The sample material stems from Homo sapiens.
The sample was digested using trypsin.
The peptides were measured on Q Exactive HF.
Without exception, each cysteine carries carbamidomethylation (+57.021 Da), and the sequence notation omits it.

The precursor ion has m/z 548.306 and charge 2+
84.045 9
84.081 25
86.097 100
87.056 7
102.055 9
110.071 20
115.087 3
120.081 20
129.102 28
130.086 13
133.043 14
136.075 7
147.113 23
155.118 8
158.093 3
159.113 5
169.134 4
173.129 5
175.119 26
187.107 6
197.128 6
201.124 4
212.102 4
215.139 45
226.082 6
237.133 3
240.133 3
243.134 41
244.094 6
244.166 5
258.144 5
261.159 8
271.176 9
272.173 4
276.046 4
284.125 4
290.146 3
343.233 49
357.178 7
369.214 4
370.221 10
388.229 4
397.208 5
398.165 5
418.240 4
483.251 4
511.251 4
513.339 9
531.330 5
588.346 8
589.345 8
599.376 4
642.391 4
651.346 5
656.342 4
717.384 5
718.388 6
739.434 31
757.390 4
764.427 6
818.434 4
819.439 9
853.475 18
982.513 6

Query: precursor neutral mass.
1094.597 Da, from (m/z − 1.00728) × 2.

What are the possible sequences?
- IENPEGIPVK, very high

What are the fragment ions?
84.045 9 immonium E-H2O
84.081 25 immonium K-NH3
86.097 100 immonium L/I
87.056 7 immonium N
102.055 9 immonium E
110.071 20 ?
115.087 3 ?
120.081 20 ?
129.102 28 y(1)-H2O
130.086 13 y(1)-NH3
133.043 14 ?
136.075 7 ?
147.113 23 y(1)
155.118 8 ?
158.093 3 ?
159.113 5 ?
169.134 4 int. PV-CO
173.129 5 ?
175.119 26 ?
187.107 6 ?
197.128 6 int. PV
201.124 4 ?
212.102 4 int. NP
215.139 45 a(2)
226.082 6 int. EN-H2O
237.133 3 ?
240.133 3 ?
243.134 41 b(2)
244.094 6 int. EN
244.166 5 ?
258.144 5 ?
261.159 8 ?
271.176 9 ?
272.173 4 ?
276.046 4 ?
284.125 4 int. PEG
290.146 3 ?
343.233 49 y(3)
357.178 7 b(3)
369.214 4 ?
370.221 10 y(7)++
388.229 4 ?
397.208 5 int. PEGI
398.165 5 int. NPEG
418.240 4 y(8)-H2O++
483.251 4 y(9)-NH3++
511.251 4 ?
513.339 9 y(5)
531.330 5 ?
588.346 8 ?
589.345 8 ?
599.376 4 ?
642.391 4 ?
651.346 5 ?
656.342 4 ?
717.384 5 ?
718.388 6 ?
739.434 31 y(7)
757.390 4 ?
764.427 6 ?
818.434 4 ?
819.439 9 ?
853.475 18 y(8)
982.513 6 y(9)

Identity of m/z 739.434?
The peak at m/z 739.434 belongs to y(7), i.e. the last 7 residues (PEGIPVK), charge 1+.

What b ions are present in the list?
b2 and b3.

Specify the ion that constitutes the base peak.
The ion at m/z 86.097 is immonium L/I, corresponding to the immonium ion of leucine or isoleucine.

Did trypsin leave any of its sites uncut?
None.